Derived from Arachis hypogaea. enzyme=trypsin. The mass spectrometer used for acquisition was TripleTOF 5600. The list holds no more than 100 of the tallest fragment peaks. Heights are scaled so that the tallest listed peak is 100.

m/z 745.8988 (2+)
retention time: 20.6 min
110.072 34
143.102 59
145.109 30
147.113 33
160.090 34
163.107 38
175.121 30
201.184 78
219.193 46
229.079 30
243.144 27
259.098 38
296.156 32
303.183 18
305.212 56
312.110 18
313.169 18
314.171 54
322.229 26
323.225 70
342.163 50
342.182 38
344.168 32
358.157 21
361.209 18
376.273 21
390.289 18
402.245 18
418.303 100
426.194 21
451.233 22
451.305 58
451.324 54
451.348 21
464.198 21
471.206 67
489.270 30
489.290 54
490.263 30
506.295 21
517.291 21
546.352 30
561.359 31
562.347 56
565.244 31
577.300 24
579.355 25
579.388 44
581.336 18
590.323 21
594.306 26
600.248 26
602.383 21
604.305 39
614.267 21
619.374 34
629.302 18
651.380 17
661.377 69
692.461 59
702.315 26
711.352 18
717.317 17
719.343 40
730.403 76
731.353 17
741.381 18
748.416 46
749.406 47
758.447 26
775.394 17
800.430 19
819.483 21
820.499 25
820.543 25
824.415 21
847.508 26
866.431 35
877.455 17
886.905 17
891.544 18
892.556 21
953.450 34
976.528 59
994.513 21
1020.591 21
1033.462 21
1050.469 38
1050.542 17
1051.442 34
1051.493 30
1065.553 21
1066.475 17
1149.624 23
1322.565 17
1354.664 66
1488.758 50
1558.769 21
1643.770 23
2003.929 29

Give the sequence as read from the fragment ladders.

With a charge of 2+, the precursor at m/z 745.8988 amounts to 1489.783 Da as a neutral molecule.

y-ion series, C-terminus onward, starting at 19.018 (water plus a proton):
y1 451.324: +432.306 = K(+304.21)
y2 579.388: +128.064 = Q
y3 692.461: +113.073 = L/I
y5 891.544: +199.083 = possibly A + Q
y6 1020.591: +129.047 = E
y7 1149.624: +129.033 = E
Gap between the last y ion and the whole peptide (MH+): 341.17 = an unassigned stretch

b series, reading in from the N-terminus, initial value a proton (1.007):
b2 229.079: +228.072 = maybe N + N
b3 342.163: +113.084 = L/I
b4 471.206: +129.043 = E
b5 600.248: +129.042 = E

Reading, N- to C-terminus: <gap 228.072>LEE<gap 199.083>LQK[iTRAQ8plex] (unresolved stretches are given as masses). I and L are not distinguished.

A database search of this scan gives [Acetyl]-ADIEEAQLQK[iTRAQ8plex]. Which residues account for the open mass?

[Acetyl]-AD weighs 228.075, for the gap of 228.072.
AQ weighs 199.096, for the gap of 199.083.
The whole peptide comes to 1489.793 Da, against 1489.783 measured.

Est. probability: 99%
Peak labels: b_2 229.079, whole tag 305.212, a_3 314.171, b_3 342.163, y_1 451.324, b_4 471.206, y_2-18 561.359, y_2-17 562.347, y_2 579.388, b_5 600.248, y_3 692.461, y_4 820.499, y_5 891.544, y_6 1020.591, y_7 1149.624